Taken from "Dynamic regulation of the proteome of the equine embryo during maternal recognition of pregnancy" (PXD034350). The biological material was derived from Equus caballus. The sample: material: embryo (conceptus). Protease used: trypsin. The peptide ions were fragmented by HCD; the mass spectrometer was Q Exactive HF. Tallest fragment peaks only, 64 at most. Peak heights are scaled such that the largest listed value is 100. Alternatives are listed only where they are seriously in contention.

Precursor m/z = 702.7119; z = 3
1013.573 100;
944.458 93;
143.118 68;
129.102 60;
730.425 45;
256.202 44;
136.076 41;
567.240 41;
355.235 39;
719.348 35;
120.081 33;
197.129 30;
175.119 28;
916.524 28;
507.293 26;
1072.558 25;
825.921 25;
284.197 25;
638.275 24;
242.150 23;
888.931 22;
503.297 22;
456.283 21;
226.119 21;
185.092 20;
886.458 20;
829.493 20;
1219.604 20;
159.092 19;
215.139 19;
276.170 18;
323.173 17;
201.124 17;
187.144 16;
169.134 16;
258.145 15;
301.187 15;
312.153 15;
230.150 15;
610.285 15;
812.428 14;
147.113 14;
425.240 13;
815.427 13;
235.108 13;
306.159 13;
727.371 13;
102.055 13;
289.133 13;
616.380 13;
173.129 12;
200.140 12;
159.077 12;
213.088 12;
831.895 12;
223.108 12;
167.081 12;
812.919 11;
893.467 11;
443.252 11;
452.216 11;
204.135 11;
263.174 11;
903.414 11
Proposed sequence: (+57.02)-ILATPPQEDAPSVNITNIR (70%)
Fragment annotation:
y9 1013.573
a1 143.118
y6 730.425
a2 256.202
int(PPQED) 567.240
b3 355.235
y1 175.119
y8 916.524
y9++ 507.293
y15++ 825.921
b2 284.197
y4 503.297
b4 456.283
y7 829.493
int(PPQ) 323.173
imm E 102.055
y5 616.380
int(PPQE) 452.216